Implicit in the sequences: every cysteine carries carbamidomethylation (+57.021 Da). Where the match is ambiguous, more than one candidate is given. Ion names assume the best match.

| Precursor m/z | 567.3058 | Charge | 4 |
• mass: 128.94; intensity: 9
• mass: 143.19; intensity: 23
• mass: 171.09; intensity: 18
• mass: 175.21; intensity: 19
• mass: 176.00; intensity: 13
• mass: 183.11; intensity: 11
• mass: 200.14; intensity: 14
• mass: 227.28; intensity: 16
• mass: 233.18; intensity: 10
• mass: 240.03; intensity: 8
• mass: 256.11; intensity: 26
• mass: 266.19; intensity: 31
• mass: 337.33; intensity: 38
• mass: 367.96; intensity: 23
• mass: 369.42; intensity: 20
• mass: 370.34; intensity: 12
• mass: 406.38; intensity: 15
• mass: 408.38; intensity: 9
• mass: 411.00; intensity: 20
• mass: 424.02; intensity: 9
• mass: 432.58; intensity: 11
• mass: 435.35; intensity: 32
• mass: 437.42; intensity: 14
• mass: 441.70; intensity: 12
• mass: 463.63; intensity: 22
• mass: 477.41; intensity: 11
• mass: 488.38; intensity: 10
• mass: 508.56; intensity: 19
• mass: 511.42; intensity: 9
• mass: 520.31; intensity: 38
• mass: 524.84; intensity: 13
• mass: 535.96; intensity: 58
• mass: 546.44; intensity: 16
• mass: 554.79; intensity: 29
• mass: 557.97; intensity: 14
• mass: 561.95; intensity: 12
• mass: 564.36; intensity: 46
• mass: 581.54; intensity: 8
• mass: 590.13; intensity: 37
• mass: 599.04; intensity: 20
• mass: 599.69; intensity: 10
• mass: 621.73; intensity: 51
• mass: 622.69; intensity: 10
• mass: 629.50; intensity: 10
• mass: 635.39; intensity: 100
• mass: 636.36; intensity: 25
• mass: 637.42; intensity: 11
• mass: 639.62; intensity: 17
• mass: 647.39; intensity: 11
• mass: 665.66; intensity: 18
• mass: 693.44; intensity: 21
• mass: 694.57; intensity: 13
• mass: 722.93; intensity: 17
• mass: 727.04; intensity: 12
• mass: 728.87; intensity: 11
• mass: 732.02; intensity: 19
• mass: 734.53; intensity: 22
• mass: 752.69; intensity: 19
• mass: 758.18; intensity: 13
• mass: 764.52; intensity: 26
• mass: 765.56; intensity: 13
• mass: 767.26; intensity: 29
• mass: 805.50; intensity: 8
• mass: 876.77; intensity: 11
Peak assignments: y1+ (175.21), y3+ (435.35), y4+ (564.36), y5+ (635.39), y6+ (734.53), y6++ (367.96), y7+ (805.50), y10++ (535.96), b3+ (337.33), b7++ (406.38), b11++ (599.04), b12++ (647.39), b15++ (767.26), b11-H2O++ (590.13), b15-H2O++ (758.18), y5+ iso1 (636.36)
Best match: KAHFTLLNISAPPAAVAEMER
Match confidence: 99%
Alternative assignments: none
PTMs: none
Elemental formula: C101H164N28O29S
Monoisotopic mass: 2265.1940 Da
Precursor error: +0.1 ppm
Cleavages seen: 10 of 20
Source protein: Small ribosomal subunit protein bS6 (rpsF, A9W8G4)
Location: 57-77
Species: Methylorubrum extorquens
Order not fixed by the main ion series: K1-H3, F4-L7, N8-A11, P13-A14, M19-E20

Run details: Derived from Methylorubrum extorquens PA1. Sample details: strain: PA1; material: bacterial cells. Cleaved with trypsin. The fragmentation method was HCD, and the measurements were made on Orbitrap Fusion. MS2 resolution: low (0.5 m/z tolerance).